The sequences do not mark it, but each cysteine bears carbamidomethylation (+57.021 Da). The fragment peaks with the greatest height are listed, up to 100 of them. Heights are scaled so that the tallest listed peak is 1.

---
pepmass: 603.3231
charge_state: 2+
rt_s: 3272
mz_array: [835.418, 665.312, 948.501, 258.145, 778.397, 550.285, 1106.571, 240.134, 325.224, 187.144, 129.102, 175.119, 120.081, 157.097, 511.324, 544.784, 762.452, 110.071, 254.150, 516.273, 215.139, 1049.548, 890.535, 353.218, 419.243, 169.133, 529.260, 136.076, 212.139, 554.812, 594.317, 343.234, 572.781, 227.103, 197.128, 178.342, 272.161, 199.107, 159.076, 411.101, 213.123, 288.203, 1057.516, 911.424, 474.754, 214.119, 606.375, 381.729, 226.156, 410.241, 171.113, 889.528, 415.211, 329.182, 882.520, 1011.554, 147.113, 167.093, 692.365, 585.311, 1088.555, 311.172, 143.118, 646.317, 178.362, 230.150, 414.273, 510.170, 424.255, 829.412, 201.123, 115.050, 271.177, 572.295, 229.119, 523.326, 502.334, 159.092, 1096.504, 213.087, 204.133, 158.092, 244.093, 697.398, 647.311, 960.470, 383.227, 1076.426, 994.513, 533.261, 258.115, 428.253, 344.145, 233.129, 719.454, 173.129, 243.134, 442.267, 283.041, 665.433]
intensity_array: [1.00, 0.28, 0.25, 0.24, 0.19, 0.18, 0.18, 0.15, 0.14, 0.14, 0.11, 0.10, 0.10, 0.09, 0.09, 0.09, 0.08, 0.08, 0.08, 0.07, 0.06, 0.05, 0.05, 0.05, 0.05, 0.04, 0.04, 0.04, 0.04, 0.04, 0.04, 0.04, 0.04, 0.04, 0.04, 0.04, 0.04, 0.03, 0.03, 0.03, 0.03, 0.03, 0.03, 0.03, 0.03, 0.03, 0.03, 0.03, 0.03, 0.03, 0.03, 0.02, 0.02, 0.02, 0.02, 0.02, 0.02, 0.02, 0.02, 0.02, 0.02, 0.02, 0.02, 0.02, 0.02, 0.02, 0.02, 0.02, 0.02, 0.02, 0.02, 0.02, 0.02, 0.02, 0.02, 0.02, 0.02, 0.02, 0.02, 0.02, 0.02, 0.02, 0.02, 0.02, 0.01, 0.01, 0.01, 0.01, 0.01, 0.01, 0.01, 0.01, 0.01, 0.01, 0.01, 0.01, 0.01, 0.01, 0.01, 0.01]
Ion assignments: y1 175.119; y2 288.203; y3 419.243; y4 550.285; y5 665.312; y6 778.397; y7 835.418; y8 948.501; y8++ 474.754; y9 1049.548; y10 1106.571; b2 157.097; b3 258.145; b5 428.253; y1-NH3 158.092; y2-NH3 271.177; y4-NH3 533.261; y9-H2O++ 516.273; y10-H2O 1088.555; y10-H2O++ 544.784; b3-H2O 240.134; b4-H2O 353.218; b5-H2O 410.241; b6-H2O 523.326; a2 129.102; a3 230.150; parent-H2O++ 594.317; int(LG-CO) 143.118; int(GT) 159.076; int(LG) 171.113; int(TL-CO) 187.144; int(TL-H2O) 197.128; int(LD-CO) 201.123; int(TL) 215.139; int(LD) 229.119; int(GTL-H2O) 254.150; int(GTL) 272.161; int(GTLG) 329.182
Leading candidate: VGTLGLDMMLR, very strong, 99%
Mods: none
Calculated monoisotopic mass: 1204.6308 Da
Matched intensity: 68%
Bonds covered: 10 of 10
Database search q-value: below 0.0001
Observed mass: 1204.632 Da
Order not fixed by the main ion series: none

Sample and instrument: Sample from Arabidopsis thaliana. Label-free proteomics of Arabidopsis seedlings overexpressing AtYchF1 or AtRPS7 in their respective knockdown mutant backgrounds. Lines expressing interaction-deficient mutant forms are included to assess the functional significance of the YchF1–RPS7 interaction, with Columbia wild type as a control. Conditions of this sample: material: whole seedlings; time: 11 days old. Digestion was done with trypsin. Instrument: Orbitrap Fusion Lumos (fragmentation by HCD).